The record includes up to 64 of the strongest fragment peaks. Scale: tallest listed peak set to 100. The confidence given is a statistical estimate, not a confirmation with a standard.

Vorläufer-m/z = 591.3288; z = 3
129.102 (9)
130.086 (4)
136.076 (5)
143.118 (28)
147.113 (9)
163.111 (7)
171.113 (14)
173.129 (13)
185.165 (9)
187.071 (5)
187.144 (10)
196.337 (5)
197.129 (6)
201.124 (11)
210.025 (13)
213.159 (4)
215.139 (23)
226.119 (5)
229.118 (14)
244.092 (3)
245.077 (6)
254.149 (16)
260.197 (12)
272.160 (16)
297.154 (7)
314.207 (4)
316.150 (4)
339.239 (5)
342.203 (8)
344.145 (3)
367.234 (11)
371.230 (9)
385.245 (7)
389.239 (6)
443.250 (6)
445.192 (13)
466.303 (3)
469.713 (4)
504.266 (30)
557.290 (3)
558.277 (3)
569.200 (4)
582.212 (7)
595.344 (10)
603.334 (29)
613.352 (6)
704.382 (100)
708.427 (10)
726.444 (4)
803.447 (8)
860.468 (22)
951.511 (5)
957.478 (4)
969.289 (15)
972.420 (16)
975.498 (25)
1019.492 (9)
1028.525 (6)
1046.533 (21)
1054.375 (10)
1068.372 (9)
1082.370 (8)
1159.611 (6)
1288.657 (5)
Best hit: GLTLVEIADGVTVDEIK (secure)
Elemental formula: C78H134N18O28; Monoisotopic mass: 1770.9615 Da; Precursor mass error: +1.7 ppm; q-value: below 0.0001; Protein: Succinyl-CoA:3-ketoacid-coenzyme A transferase (SMACR_05910, A0A8S8ZW97); Protein positions: 483-499; Taxon: Sordaria macrospora
Ion assignments: 147.11 [y1], 260.20 [y2], 389.24 [y3], 504.27 [y4], 603.33 [y5], 704.38 [y6], 803.45 [y7], 860.47 [y8], 975.50 [y9], 1046.53 [y10], 1159.61 [y11], 1288.66 [y12], 171.11 [b2], 272.16 [b3], 385.25 [b4], 613.35 [b6], 726.44 [b7], 129.10 [y1-H2O], 130.09 [y1-NH3], 371.23 [y3-H2O], 957.48 [y9-H2O], 1028.53 [y10-H2O], 254.15 [b3-H2O], 367.23 [b4-H2O], 466.30 [b5-H2O], 595.34 [b6-H2O], 708.43 [b7-H2O], 951.51 [b10-H2O], 143.12 [a2], 173.13 [internal-VT-CO], 185.17 [internal-LV-CO], 187.07 [internal-AD], 187.14 [internal-LT-CO], 197.13 [internal-LT-H2O], 201.12 [internal-VT], 213.16 [internal-LV], 215.14 [internal-LT], 229.12 [internal-VE], 244.09 [internal-ADG], 245.08 [internal-DE], 314.21 [internal-TLV], 316.15 [internal-TVD], 342.20 [internal-LVE], 344.15 [internal-VDE], 443.25 [internal-TLVE], 445.19 [internal-TVDE]

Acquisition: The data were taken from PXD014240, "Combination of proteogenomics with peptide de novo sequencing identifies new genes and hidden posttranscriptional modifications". The sample was sourced from Sordaria macrospora. Sample details: strain: R19027 (wild type); genotype: wild type; genome: PRJNA391581; material: mycelium; time: 7 days; medium: BMM liquid medium; method: trypsin digestion, pH 8. The peptides come from proteins digested with trypsin.